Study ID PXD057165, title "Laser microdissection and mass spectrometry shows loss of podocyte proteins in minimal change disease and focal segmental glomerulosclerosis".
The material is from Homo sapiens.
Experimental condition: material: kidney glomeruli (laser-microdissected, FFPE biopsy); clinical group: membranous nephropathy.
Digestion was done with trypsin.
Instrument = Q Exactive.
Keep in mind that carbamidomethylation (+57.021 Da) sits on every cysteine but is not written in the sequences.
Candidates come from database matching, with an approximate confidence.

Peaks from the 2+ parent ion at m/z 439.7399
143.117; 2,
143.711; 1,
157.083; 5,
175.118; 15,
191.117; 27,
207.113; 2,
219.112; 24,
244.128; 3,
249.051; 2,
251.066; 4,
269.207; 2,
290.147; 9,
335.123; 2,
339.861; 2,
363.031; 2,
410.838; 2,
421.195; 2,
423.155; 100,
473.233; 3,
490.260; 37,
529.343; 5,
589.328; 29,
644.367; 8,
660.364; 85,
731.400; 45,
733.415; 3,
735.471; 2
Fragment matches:
175.118: y(1)
191.117: a(2)
219.112: b(2)
290.147: b(3)
473.233: y(4)-17
490.260: y(4)
589.328: b(6)
660.364: y(6)
731.400: y(7)
Hits: {"FAAVSLDR": 0.99}
Modified residues: none
Formula: C39H63N11O12
Theoretical neutral mass: 877.4658 Da
Mass error: -0.6 ppm
Bond coverage: 6 of 7
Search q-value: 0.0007
Protein match: Laminin subunit alpha-5 (LAMA5, O15230)
Species: Homo sapiens
Measured neutral mass: 877.465 Da
Cleavage: one end was not made by the enzyme
Residues the ladder does not order: S5-L6